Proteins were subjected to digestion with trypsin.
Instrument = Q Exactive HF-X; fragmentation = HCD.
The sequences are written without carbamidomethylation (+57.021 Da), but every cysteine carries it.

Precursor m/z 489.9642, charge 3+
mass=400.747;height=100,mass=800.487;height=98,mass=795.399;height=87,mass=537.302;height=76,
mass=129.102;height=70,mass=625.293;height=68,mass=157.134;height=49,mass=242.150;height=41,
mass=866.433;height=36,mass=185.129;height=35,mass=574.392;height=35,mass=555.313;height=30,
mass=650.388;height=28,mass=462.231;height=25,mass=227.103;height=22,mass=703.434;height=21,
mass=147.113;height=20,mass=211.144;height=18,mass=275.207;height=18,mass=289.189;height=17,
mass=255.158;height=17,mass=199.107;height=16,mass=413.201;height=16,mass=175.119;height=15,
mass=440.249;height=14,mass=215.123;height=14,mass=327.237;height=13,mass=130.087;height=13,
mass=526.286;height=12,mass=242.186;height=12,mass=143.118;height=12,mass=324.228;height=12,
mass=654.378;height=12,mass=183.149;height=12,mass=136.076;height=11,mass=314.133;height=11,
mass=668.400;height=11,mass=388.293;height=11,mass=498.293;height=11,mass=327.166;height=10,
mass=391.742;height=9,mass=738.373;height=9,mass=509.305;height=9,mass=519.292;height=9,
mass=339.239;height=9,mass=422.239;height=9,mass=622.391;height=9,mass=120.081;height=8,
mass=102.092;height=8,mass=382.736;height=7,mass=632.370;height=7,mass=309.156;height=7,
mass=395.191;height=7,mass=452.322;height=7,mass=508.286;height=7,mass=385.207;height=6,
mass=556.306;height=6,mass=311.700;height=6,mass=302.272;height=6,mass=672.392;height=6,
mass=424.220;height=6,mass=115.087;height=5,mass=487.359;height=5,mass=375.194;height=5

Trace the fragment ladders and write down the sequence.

The precursor is at m/z 489.9642, its charge is 3+, and its neutral mass is 1466.871 Da.

Start at 19.018 (water plus a proton) and follow the y series from the C-terminus:
y1 147.113: +128.095 = K
y2 275.207: +128.094 = K
y3 388.293: +113.086 = L/I
y4 487.359: +99.066 = V
y5 574.392: +87.033 = S
y6 703.434: +129.042 = E
y7 800.487: +97.053 = P
Mass difference, last y ion to MH+: 667.39 = a gap, left open

The b-ion series, read from the N-terminus, with a start of 1.007 (one proton):
b 555.313: +554.306 = a gap, left open
b 668.400: +113.087 = L/I

From these steps alone: [gap 554.306]LPESVLKK. Leu and Ile weigh the same, so both are written L.

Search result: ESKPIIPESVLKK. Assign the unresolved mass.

554.306 = ESKPI (calculated 554.306)
Whole peptide: calculated 1466.871 Da, measured 1466.871.

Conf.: 99%
Fragment assignments:
| m/z | ion |
|---|---|
| 400.747 | y7++ |
| 800.487 | y7+ |
| 537.302 | b5-H2O+ |
| 129.102 | y1-H2O+ |
| 574.392 | y5+ |
| 555.313 | b5+ |
| 650.388 | b6-H2O+ |
| 703.434 | y6+ |
| 147.113 | y1+ |
| 275.207 | y2+ |
| 413.201 | int(PESV) |
| 130.087 | y1-NH3+ |
| 526.286 | int(PESVL) |
| 324.228 | int(PII) |
| 654.378 | int(PESVLK) |
| 314.133 | int(PES) |
| 668.400 | b6+ |
| 388.293 | y3+ |
| 327.166 | b3-H2O+ |
| 391.742 | y7-H2O++ |
| 339.239 | int(KPI) |
| 452.322 | int(KPII) |
| 424.220 | b4-H2O+ |
| 487.359 | y4+ |
Probably co-isolated: LAGLYSAER (2+, m/z 490.26): y1+ 175.119, b2+ 185.129, b3+ 242.150, y4+ 462.231, y5+ 625.293, y6+ 738.373, y7+ 795.399, y8+ 866.433